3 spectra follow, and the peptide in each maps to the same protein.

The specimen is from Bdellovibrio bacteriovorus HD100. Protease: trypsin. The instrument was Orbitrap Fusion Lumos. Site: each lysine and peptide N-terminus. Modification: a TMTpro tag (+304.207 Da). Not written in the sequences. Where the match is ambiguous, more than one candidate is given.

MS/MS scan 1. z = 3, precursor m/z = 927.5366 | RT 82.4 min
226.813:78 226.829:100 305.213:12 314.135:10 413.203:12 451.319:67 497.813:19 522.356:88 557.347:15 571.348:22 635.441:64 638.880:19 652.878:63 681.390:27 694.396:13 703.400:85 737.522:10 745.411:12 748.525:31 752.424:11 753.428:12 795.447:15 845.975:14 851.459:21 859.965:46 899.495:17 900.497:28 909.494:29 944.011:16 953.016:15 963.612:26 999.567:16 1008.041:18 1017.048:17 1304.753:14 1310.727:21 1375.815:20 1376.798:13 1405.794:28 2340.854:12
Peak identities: {"451.319": "y1", "522.356": "y2", "635.441": "y3", "748.525": "y4", "963.612": "y6", "1375.815": "y10", "737.522": "b1", "497.813": "b4^2", "571.348": "b5^2", "1304.753": "b6", "652.878": "b6^2", "1405.794": "b7", "703.400": "b7^2", "795.447": "b9^2", "859.965": "b10^2", "909.494": "b11^2", "953.016": "b12^2", "1017.048": "b13^2", "694.396": "b7-H2O^2", "851.459": "b10-NH3^2", "900.497": "b11-H2O^2", "944.011": "b12-H2O^2", "1008.041": "b13-H2O^2", "314.135": "internal-PSE", "413.203": "internal-PSEV", "305.213": "cleaved tag"}
Call: KAGEFYTPSEVSQLLAK (prob. 0.99)

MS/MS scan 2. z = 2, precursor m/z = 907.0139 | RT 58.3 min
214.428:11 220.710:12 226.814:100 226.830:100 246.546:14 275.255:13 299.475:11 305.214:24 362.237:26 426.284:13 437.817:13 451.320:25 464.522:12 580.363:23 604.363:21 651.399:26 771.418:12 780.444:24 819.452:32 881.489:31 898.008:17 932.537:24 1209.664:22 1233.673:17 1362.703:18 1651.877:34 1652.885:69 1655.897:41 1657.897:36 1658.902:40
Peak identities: {"451.320": "y1", "580.363": "y2", "651.399": "y3", "780.444": "y4", "881.489": "y5", "1209.664": "y8", "362.237": "b1", "604.363": "b3", "819.452": "b5", "932.537": "b6", "1233.673": "b9", "1362.703": "b10", "898.008": "prec-H2O^2", "305.214": "cleaved tag"}
Call: GIESQITEAEK (prob. 0.99)

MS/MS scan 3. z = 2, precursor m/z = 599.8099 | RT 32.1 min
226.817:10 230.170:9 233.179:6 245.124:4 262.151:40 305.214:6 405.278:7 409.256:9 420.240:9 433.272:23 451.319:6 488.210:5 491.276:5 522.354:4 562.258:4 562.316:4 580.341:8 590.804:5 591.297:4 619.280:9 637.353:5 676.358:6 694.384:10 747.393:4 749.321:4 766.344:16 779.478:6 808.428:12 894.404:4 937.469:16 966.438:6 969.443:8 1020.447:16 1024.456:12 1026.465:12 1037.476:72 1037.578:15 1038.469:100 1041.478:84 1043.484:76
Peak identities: {"262.151": "y2", "562.258": "y5", "619.280": "y6", "766.344": "y7", "433.272": "b1", "580.341": "b2", "694.384": "b4", "808.428": "b5", "937.469": "b6", "245.124": "y2-NH3", "488.210": "y4-NH3", "749.321": "y7-NH3", "405.278": "a1", "590.804": "prec-H2O^2", "591.297": "prec-NH3^2", "305.214": "cleaved tag"}
Call: QFGGNESR (prob. 0.99)

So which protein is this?
site-specific DNA-methyltransferase (adenine-specific) (hsdM, Q6MH61).

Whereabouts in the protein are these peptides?
QFGGNESR (56-63), KAGEFYTPSEVSQLLAK (180-196), GIESQITEAEK (563-573).

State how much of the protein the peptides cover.
6%, that is 36 of 585 residues.